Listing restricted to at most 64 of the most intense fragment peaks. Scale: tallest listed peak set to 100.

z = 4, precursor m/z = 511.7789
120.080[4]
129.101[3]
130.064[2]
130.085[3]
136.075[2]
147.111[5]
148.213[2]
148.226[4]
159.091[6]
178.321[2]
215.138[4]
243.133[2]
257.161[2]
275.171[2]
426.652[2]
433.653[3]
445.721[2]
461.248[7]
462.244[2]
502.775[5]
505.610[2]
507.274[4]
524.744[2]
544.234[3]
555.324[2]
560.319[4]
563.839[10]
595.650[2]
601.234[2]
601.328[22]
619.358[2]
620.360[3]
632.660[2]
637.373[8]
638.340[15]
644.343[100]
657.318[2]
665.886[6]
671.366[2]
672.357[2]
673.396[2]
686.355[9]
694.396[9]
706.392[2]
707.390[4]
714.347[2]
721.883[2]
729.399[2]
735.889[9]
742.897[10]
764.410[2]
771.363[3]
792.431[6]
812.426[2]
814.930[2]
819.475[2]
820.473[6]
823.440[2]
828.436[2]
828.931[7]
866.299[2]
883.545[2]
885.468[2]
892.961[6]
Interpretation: IEREEGGFSRPLLVWQK
How sure: 99%
Monoisotopic mass: 2043.0902 Da
Mass error: -1.8 ppm
Cleavages seen: 13 of 16
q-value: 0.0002
Organism: Rhodotorula toruloides
Order taken from the database: S9-R10, P11-L12
Interpreted peaks:
- imm(F), 120.080
- y1-H2O, 129.101
- y1-NH3, 130.085
- y1, 147.111
- imm(W), 159.091
- a2, 215.138
- b2, 243.133
- y2-H2O, 257.161
- y2, 275.171
- y3, 461.248
- prec-H2O(4+), 507.274
- int EREE, 544.234
- y9-NH3(2+), 555.324
- y4, 560.319
- y9(2+), 563.839
- y15(3+), 601.328
- y10(2+), 637.373
- y16(3+), 644.343
- b5, 657.318
- y11(2+), 665.886
- y5, 673.396
- b12(2+), 686.355
- y12(2+), 694.396
- b6, 714.347
- b13(2+), 742.897
- b7, 771.363
- b14(2+), 792.431
- y14-NH3(2+), 814.930
- y14(2+), 823.440
- y7, 883.545
- b15(2+), 885.468

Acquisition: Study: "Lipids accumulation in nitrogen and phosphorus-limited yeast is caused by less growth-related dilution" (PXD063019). The study covers Yarrowia lipolytica and Rhodotorula toruloides. Sample conditions: strain: IFO0880; material: cells; method: label-free data-dependent acquisition, Orbitrap Fusion Lumos. Digestion of the proteins employed trypsin. The data were collected using HCD fragmentation.